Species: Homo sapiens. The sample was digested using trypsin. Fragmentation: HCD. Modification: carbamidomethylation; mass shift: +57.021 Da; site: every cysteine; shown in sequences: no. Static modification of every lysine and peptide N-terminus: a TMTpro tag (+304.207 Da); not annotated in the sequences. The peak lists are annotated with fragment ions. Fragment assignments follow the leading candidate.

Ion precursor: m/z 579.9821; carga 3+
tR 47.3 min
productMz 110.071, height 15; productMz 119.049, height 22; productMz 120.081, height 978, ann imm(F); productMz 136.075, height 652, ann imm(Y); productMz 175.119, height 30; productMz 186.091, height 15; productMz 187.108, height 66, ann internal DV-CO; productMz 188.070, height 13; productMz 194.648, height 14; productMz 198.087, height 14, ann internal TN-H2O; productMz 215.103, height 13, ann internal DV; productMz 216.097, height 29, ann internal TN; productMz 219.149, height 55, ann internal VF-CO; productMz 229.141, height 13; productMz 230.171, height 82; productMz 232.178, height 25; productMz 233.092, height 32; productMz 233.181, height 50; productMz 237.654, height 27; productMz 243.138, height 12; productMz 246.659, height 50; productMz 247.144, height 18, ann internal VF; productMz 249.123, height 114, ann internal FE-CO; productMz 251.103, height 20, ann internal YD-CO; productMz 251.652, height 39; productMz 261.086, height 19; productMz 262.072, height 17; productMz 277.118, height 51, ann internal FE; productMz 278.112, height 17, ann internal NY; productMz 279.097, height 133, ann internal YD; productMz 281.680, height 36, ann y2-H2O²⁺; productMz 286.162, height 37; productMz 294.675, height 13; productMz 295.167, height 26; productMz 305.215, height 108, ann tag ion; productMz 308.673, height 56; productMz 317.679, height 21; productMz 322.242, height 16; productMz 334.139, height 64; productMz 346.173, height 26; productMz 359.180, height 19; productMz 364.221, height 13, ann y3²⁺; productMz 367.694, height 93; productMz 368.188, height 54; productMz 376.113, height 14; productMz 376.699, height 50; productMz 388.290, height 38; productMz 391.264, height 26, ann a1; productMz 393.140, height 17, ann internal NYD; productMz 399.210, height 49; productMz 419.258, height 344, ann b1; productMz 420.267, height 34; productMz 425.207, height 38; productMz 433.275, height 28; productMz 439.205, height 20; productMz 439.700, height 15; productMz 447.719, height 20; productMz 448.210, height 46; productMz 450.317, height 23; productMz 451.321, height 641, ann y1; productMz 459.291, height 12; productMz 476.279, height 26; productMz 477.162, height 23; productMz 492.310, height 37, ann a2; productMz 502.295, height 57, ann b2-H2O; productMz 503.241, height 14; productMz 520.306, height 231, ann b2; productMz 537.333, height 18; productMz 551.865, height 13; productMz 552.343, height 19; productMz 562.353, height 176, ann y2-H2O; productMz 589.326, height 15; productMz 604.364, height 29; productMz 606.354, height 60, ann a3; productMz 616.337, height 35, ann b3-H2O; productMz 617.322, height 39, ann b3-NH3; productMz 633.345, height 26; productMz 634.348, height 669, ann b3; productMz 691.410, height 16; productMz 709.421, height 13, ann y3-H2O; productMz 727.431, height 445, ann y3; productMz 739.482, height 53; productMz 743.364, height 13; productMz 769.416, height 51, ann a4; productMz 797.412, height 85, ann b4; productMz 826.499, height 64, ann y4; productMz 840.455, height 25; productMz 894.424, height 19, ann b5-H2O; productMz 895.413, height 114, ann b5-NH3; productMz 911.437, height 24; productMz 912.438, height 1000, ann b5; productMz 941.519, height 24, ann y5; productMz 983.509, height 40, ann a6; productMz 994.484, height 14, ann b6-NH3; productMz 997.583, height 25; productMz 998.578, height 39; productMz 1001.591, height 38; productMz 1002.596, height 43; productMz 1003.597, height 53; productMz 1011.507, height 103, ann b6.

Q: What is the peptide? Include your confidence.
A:
#1 NTNYDVFEK (99%)